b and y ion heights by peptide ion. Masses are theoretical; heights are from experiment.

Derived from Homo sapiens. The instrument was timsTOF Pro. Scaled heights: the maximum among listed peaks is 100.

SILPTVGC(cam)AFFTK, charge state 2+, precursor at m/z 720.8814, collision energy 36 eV
314.21 (21) = b3
395.23 (50) = y3
542.30 (81) = y4
828.43 (59) = b8
830.39 (91) = y7
929.45 (9) = y8
1127.56 (100) = y10
1240.64 (48) = y11

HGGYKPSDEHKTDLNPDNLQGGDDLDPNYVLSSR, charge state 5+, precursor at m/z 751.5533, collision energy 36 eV
262.15 (58) = y2
349.18 (24) = y3
415.17 (35) = b4
462.27 (96) = y4
468.25 (100) = y8 2+
525.76 (33) = y9 2+
543.27 (21) = b5
561.34 (47) = y5
618.79 (31) = b11 2+
669.32 (34) = b12 2+
724.40 (41) = y6
727.35 (17) = b7
838.44 (37) = y7
840.39 (66) = b15 2+
842.38 (18) = b8
888.92 (40) = b16 2+
935.49 (54) = y8
971.42 (3) = b9
1003.45 (41) = b18 2+
1050.52 (43) = y9
1060.00 (30) = b19 2+
1108.48 (27) = b10
1124.02 (36) = b20 2+
1152.54 (21) = b21 2+
1236.58 (21) = b11
1259.59 (24) = y23 2+
1515.68 (20) = b28 2+

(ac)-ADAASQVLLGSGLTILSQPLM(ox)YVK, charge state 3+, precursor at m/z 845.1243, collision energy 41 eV
300.12 (65) = b3
371.16 (76) = b4
383.71 (61) = y6 2+
409.24 (41) = y3
458.19 (85) = b5
547.80 (71) = y9 2+
586.25 (56) = b6
685.32 (53) = b7
766.42 (100) = y6
798.40 (57) = b8
894.48 (58) = y7
911.48 (45) = b9
968.50 (27) = b10
981.51 (61) = y8
1082.11 (59) = y20 2+
1094.59 (31) = y9
1207.68 (5) = y10
1308.72 (12) = y11

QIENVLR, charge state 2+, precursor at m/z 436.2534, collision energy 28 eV
387.27 (46) = y3
501.31 (37) = y4
630.36 (100) = y5
697.39 (29) = b6
743.44 (28) = y6

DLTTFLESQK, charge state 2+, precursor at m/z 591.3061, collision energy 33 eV
229.12 (100) = b2
275.17 (38) = y2
330.17 (54) = b3
362.20 (58) = y3
491.25 (49) = y4
604.33 (19) = y5
691.37 (49) = b6
751.40 (57) = y6
852.45 (73) = y7
953.49 (28) = y8

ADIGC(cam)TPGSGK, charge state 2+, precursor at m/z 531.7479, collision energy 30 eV
204.13 (5) = y2
291.17 (5) = y3
300.16 (3) = b3
348.19 (8) = y4
357.18 (16) = b4
445.24 (33) = y5
517.21 (2) = b5
546.29 (21) = y6
618.26 (3) = b6
706.32 (30) = y7
763.34 (100) = y8
772.33 (3) = b8
859.36 (4) = b9
876.42 (12) = y9
991.45 (8) = y10

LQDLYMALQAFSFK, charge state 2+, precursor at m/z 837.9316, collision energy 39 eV
357.18 (99) = b3
528.28 (60) = y4
633.32 (78) = b5
764.36 (91) = b6
835.40 (58) = b7
840.46 (38) = y7
911.50 (22) = y8
1042.54 (100) = y9
1318.69 (93) = y11